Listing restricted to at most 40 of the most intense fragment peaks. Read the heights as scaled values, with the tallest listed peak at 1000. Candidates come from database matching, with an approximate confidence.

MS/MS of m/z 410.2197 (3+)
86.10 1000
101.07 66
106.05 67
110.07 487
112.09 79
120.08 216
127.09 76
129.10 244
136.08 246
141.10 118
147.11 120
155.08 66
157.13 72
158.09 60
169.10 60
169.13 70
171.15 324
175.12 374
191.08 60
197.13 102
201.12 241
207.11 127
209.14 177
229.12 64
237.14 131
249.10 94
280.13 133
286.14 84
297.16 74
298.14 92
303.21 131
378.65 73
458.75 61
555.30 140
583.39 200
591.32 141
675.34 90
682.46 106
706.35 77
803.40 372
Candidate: AYPATGIAATHR [probable]
Modifications: none
Chemical formula: C54H85N17O16
Theoretical neutral mass: 1227.6360 Da
Bond coverage: 3 of 11
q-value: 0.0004
Order not fixed by the main ion series: A1-I7, T10-H11
Fragment ions: 175.12: y1, 207.11: y3++, 555.30: y5, 158.09: y1-NH3, 86.10: imm. L/I, 110.07: imm. H, 112.09: imm. R-NH3, 136.08: imm. Y

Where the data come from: The sample was sourced from Streptomyces rimosus subsp. rimosus. Sample details: material: cells. The peptides result from digestion with trypsin. Instrument for these spectra: Q Exactive HF. Fragments with a clear isotope pattern were recalculated as singly charged ions.